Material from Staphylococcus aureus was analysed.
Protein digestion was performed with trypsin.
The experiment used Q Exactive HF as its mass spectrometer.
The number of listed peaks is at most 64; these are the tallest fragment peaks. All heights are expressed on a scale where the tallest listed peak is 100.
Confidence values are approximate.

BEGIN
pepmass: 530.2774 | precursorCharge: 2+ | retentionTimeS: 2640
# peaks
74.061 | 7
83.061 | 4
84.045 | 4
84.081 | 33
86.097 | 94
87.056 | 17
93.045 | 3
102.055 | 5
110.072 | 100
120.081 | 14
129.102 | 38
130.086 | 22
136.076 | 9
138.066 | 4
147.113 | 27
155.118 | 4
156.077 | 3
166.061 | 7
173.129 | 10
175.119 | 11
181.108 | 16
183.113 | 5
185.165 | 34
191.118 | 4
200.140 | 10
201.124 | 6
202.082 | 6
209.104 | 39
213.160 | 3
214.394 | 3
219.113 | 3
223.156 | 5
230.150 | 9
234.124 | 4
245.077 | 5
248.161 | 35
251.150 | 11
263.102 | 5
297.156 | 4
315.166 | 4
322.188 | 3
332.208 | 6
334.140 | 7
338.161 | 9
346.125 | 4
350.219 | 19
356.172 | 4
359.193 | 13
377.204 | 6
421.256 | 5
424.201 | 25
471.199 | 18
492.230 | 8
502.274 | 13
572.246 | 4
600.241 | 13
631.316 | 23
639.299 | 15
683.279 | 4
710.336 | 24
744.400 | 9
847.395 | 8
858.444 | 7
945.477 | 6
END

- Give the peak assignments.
  imm. T at 74.061, imm. E-H2O at 84.045, imm. K-NH3 at 84.081, imm. L/I at 86.097, imm. E at 102.055, imm. H at 110.072, imm. F at 120.081, y(1)-H2O at 129.102, y(1)-NH3 at 130.086, y(1) at 147.113, internal HA-CO at 181.108, a(2) at 185.165, internal AF-CO at 191.118, internal HA at 209.104, b(2) at 213.160, internal AF at 219.113, internal IH-CO at 223.156, y(2)-H2O at 230.150, internal DE at 245.077, y(2) at 248.161, internal IH at 251.150, internal FD at 263.102, internal IHA at 322.188, b(3)-H2O at 332.208, internal AFD at 334.140, internal DET at 346.125, b(3) at 350.219, internal HAF at 356.172, y(3)-H2O at 359.193, y(3) at 377.204, b(4) at 421.256, y(7)++ at 424.201, internal HAFD at 471.199, y(4) at 492.230, y(5) at 639.299, y(6) at 710.336, y(7) at 847.395

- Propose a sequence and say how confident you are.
  VIHAFDETK [0.99]